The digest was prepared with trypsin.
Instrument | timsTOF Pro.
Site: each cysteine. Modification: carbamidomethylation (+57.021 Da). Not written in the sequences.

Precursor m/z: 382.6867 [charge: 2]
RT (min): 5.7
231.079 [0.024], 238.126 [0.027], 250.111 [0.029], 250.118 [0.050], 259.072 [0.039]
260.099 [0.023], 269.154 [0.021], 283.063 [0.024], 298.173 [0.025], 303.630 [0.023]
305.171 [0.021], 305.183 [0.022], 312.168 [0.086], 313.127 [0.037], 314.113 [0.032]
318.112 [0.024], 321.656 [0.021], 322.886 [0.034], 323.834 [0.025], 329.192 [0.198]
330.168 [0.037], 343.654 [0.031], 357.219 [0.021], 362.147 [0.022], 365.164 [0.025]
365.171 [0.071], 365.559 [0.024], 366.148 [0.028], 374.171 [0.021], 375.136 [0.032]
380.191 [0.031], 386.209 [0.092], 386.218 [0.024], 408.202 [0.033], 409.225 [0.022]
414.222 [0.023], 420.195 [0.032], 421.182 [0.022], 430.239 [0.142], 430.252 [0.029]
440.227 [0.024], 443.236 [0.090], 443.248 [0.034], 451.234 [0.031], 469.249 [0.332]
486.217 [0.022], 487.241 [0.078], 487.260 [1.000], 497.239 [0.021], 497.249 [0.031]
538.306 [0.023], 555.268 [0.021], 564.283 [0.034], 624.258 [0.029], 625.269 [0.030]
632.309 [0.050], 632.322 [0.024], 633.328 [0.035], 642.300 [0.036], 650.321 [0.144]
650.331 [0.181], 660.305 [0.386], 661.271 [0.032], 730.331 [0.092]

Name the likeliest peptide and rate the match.
- NYGTPGR	95%

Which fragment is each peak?
y5 487.260; y5-H2O 469.249; y3 329.192; y6 650.321; y4 430.239; y3-NH3 312.168; a2 250.118; y6-H2O 632.309; b3-NH3 318.112; b2-H2O 260.099; prec-NH3(2+) 374.171

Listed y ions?
y3, y4, y5 and y6.

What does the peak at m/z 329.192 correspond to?
m/z 329.192: y3, the last 3 residues (PGR), charge 1+.